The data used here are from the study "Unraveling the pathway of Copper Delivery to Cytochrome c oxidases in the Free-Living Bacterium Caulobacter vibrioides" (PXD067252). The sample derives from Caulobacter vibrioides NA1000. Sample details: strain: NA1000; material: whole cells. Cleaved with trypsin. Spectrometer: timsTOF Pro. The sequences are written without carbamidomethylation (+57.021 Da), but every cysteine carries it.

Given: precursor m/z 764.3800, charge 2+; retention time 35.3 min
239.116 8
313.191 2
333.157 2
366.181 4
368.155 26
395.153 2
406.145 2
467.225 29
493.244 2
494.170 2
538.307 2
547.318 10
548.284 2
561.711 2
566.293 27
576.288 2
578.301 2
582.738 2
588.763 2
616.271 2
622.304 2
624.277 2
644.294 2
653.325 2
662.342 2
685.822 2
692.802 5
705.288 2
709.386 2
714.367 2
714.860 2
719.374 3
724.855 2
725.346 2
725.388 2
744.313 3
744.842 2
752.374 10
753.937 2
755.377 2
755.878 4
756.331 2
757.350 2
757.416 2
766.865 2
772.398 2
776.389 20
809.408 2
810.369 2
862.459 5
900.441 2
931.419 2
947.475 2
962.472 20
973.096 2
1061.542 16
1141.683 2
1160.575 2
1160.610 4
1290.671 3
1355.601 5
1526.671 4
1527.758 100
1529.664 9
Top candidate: THEVVWGGDASITR (confident)
Mods: none; Chemical formula: C66H102N20O22; Precursor mass error: -1.5 ppm; Backbone bonds with an ion: 8 of 13; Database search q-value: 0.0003; Taxon: Caulobacter vibrioides; Peptide ends: one end was not made by the enzyme; Residues the ladder does not order: T1-H2, A10-R14
Peak assignments:
  547.318 y5
  662.342 y6
  719.374 y7
  776.389 y8
  962.472 y9
  1061.542 y10
  1160.610 y11
  239.116 b2
  368.155 b3
  467.225 b4
  566.293 b5
  752.374 b6
  809.408 b7
  548.284 b5-H2O
  755.377 parent-H2O^2+
  755.878 parent-NH3^2+
  1527.758 parent